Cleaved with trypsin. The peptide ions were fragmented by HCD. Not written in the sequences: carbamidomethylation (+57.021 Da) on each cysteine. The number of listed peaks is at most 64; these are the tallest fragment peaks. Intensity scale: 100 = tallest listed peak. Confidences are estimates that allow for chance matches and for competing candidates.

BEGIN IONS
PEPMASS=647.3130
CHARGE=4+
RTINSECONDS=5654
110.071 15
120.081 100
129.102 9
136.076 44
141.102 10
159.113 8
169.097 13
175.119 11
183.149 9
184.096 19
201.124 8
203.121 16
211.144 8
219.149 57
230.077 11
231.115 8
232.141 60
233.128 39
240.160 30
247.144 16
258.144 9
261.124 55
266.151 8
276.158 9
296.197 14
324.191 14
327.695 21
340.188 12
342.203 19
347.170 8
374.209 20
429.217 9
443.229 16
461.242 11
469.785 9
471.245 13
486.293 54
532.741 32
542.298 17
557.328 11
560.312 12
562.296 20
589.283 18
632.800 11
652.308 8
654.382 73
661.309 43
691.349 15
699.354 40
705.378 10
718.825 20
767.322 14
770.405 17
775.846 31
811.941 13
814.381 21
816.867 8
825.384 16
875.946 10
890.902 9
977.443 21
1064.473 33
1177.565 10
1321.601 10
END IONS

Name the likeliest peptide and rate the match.
#1 VFPYISVMVNN[+0.9840]GSLSYDHSKDGR - 98%

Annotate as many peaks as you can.
110.071 imm. H | 120.081 imm. F | 136.076 imm. Y | 175.119 y1 | 201.124 int. IS | 203.121 int. VM-CO | 219.149 a2 | 230.077 int. NN[+0.9840] | 231.115 int. VM | 232.141 y2 | 233.128 int. PY-CO | 247.144 b2 | 258.144 int. GSL | 261.124 int. PY | 347.170 y3 | 374.209 int. PYI | 461.242 int. PYIS | 532.741 y9²⁺ | 560.312 int. PYISV | 562.296 y5 | 589.283 y10²⁺ | 632.800 y11²⁺ | 652.308 y12-H2O²⁺ | 661.309 y12²⁺ | 691.349 int. PYISVM | 699.354 y6 | 718.825 y13²⁺ | 775.846 y14²⁺ | 814.381 y7 | 816.867 y15-NH3²⁺ | 825.384 y15²⁺ | 890.902 y16²⁺ | 977.443 y8 | 1064.473 y9 | 1177.565 y10 | 1321.601 y12

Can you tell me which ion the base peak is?
Ion imm. F is the peak at m/z 120.081: the immonium ion of phenylalanine.